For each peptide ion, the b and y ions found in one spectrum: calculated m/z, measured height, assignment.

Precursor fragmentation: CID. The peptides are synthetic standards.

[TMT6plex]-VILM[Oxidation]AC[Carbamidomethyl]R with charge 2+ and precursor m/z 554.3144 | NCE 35
peak 175.119 / 0.21 [y(1)]
peak 329.239 / 0.94 [b(1)]
peak 335.150 / 0.09 [y(2)]
peak 390.199 / 0.09 [y(6)²⁺]
peak 406.187 / 0.17 [y(3)]
peak 442.323 / 1.00 [b(2)]
peak 666.306 / 0.37 [y(5)]
peak 702.442 / 0.56 [b(4)]
peak 773.479 / 0.48 [b(5)]
peak 779.390 / 0.90 [y(6)]
peak 933.510 / 0.50 [b(6)]

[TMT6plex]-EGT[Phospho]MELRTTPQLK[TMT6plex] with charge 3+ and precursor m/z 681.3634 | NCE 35
peak 357.739 / 0.08 [y(4)²⁺]
peak 359.213 / 0.06 [b(1)]
peak 376.276 / 0.13 [y(1)]
peak 416.234 / 0.06 [b(2)]
peak 458.787 / 0.03 [y(6)²⁺]
peak 489.360 / 0.07 [y(2)]
peak 536.837 / 0.08 [y(7)²⁺]
peak 563.762 / 0.07 [b(7)²⁺]
peak 593.379 / 0.85 [y(8)²⁺]
peak 597.248 / 0.05 [b(3)]
peak 614.286 / 0.04 [b(8)²⁺]
peak 617.418 / 0.07 [y(3)]
peak 657.901 / 0.20 [y(9)²⁺]
peak 664.810 / 0.15 [b(9)²⁺]
peak 713.336 / 0.03 [b(10)²⁺]
peak 714.471 / 0.53 [y(4)]
peak 723.421 / 1.00 [y(10)²⁺]
peak 728.289 / 0.05 [b(4)]
peak 777.365 / 0.14 [b(11)²⁺]
peak 813.928 / 0.01 [y(11)²⁺]
peak 815.519 / 0.07 [y(5)]
peak 833.907 / 0.07 [b(12)²⁺]
peak 842.439 / 0.03 [y(12)²⁺]
peak 857.331 / 0.20 [b(5)]
peak 916.567 / 0.09 [y(6)]
peak 970.415 / 0.04 [b(6)]

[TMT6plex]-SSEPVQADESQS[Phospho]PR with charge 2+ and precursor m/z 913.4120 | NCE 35
peak 272.172 / 0.39 [y(2)]
peak 317.202 / 0.06 [b(1)]
peak 404.234 / 0.10 [b(2)]
peak 439.170 / 0.04 [y(3)]
peak 485.187 / 0.02 [y(8)²⁺]
peak 533.277 / 0.62 [b(3)]
peak 549.217 / 0.05 [y(9)²⁺]
peak 567.229 / 0.04 [y(4)]
peak 598.751 / 0.05 [y(10)²⁺]
peak 630.330 / 0.10 [b(4)]
peak 647.277 / 0.04 [y(11)²⁺]
peak 654.261 / 0.14 [y(5)]
peak 711.798 / 0.03 [y(12)²⁺]
peak 729.398 / 0.23 [b(5)]
peak 755.315 / 0.05 [y(13)²⁺]
peak 783.303 / 0.28 [y(6)]
peak 857.457 / 0.36 [b(6)]
peak 898.330 / 0.11 [y(7)]
peak 928.494 / 0.09 [b(7)]
peak 969.367 / 0.10 [y(8)]
peak 1043.521 / 1.00 [b(8)]
peak 1097.426 / 0.02 [y(9)]
peak 1172.563 / 0.31 [b(9)]
peak 1196.494 / 0.25 [y(10)]
peak 1259.595 / 0.08 [b(10)]
peak 1293.547 / 0.38 [y(11)]
peak 1387.654 / 0.09 [b(11)]
peak 1509.622 / 0.04 [y(13)]
peak 1554.652 / 0.10 [b(12)]
peak 1651.705 / 0.06 [b(13)]